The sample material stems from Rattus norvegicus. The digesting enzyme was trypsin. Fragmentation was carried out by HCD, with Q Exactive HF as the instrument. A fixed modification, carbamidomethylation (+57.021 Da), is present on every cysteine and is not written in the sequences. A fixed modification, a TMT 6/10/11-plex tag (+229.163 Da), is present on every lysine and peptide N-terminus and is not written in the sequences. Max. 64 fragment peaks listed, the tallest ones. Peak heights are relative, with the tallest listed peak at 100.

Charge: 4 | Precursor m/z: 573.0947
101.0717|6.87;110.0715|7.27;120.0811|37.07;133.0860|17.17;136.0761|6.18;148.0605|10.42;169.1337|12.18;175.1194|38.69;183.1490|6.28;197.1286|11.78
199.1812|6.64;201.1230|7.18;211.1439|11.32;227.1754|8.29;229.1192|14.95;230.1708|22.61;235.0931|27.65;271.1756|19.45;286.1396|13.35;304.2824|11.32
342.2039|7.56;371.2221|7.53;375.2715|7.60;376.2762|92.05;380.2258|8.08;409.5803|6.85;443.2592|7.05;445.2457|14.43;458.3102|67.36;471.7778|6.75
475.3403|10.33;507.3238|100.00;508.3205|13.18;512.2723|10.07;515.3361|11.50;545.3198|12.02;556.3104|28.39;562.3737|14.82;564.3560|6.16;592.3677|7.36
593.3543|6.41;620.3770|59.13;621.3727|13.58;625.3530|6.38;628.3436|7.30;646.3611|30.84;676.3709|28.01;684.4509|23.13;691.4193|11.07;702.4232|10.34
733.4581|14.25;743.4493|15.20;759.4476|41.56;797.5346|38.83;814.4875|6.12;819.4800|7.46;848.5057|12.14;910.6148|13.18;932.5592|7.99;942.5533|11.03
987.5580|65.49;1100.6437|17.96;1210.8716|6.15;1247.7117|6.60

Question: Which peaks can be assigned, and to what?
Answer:
* 376.2762 = y1 +K
* 475.3403 = y2 +V
* 562.3737 = y3 +S
* 691.4193 = y4 +E
* 819.4800 = y5 +Q
* 932.5592 = y6 +L
* 1247.7117 = y9 +SDI
* 733.4581 = b4
* 458.3102 = y2-NH3
* 592.3677 = a3
* 342.2039 = int(DIL)
* 512.2723 = int(PVLSD)
* 625.3530 = int(PVLSDI)
* 101.0717 = imm Q
* 136.0761 = imm Y
* 230.1708 = tag ion

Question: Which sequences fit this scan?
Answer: YNIIPVLSDILQESVK
ID confidence: very high
Also possible: none in contention

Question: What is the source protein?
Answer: V-type proton ATPase subunit H (Atp6v1h, A0A8I5ZWI2), residues 263 to 278.

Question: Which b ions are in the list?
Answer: b4.